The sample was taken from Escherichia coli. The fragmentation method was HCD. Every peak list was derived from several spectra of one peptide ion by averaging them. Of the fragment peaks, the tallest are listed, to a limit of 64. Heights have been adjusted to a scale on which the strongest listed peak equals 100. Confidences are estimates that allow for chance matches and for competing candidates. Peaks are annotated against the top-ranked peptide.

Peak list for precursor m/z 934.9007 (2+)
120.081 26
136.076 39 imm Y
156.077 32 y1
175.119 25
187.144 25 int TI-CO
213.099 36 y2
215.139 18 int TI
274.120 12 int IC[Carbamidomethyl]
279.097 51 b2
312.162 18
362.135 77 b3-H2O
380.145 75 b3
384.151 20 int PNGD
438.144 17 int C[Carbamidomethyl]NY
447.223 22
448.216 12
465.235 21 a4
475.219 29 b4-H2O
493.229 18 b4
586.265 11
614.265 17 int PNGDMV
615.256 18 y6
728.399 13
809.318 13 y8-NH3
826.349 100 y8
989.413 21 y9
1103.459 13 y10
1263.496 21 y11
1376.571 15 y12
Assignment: YDTIIC[Carbamidomethyl]NYPNGDMVGH
Match confidence: very high, 99%
Mods: carbamidomethylation on C6
Chemical formula: C80H117N21O27S2
Theoretical neutral mass: 1867.7869 Da
Matched intensity: 84%
Cleavages seen: 10 of 15
Taxon: Escherichia coli